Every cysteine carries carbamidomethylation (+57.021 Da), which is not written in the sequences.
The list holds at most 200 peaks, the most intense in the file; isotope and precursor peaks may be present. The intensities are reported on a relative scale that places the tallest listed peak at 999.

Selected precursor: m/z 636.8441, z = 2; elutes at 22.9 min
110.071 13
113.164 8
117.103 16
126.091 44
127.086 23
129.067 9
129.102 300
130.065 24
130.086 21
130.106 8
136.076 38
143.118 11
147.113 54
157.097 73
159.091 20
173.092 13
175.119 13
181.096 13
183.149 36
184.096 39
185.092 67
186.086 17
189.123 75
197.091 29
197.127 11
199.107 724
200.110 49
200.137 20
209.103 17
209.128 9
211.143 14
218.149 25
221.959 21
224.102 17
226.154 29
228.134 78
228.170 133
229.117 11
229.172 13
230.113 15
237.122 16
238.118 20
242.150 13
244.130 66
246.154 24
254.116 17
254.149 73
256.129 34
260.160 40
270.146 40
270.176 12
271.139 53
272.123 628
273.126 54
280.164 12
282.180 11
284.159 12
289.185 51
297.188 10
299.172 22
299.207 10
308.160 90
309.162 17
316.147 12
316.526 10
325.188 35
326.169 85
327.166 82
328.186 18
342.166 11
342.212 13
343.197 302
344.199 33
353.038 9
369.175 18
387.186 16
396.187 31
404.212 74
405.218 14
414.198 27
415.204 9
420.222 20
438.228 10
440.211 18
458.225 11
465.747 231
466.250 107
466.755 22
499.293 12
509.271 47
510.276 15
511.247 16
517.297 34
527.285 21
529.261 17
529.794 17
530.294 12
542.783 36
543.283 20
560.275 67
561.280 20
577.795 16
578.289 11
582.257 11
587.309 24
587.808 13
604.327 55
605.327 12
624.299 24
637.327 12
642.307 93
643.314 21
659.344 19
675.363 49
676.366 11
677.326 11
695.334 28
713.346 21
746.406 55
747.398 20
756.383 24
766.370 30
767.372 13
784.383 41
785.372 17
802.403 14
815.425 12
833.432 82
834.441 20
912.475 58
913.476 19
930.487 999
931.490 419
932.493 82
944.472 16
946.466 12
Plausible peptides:
#1 QTLPSAVKGDEK	highly likely
Formula: C54H93N15O20
Mass error: +1.2 ppm
Bonds covered: 6 of 11
From protein: Nuclear inhibitor of protein phosphatase 1 (PPP1R8, Q12972)
Taxon: Homo sapiens
Measured neutral mass: 1271.674 Da
Cleavage: one end was not made by the enzyme
Ion assignments: y1-H2O at 129.102, y1-NH3 at 130.086, y1-H2O isotope at 130.106, y1 at 147.113, b2 at 230.113, int. PSA-H2O at 238.118, int. PSA at 256.129, int. AVK at 299.207, b3-H2O at 325.188, b3-NH3 at 326.169, b3 at 343.197, b3 isotope at 344.199, y9++ at 465.747, y9++ isotope at 466.250, y9++ 2nd isotope at 466.755, b5-H2O at 509.271, b5-H2O isotope at 510.276, b5 at 527.285, y6 at 675.363, y6 isotope at 676.366, y7 at 746.406, y8-H2O at 815.425, y8 at 833.432, y8 isotope at 834.441, y9-H2O at 912.475, y9-H2O isotope at 913.476, y9 at 930.487, y9 isotope at 931.490, y9 2nd isotope at 932.493

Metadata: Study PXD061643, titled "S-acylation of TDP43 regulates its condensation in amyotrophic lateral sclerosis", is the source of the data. The biological material was derived from Homo sapiens. Sample conditions: strain: SH-SY5Y; material: cells; genotype: control vector; extract: streptavidin pull-down. Proteins were subjected to digestion with trypsin. Precursors were fragmented using HCD; instrument: Q Exactive.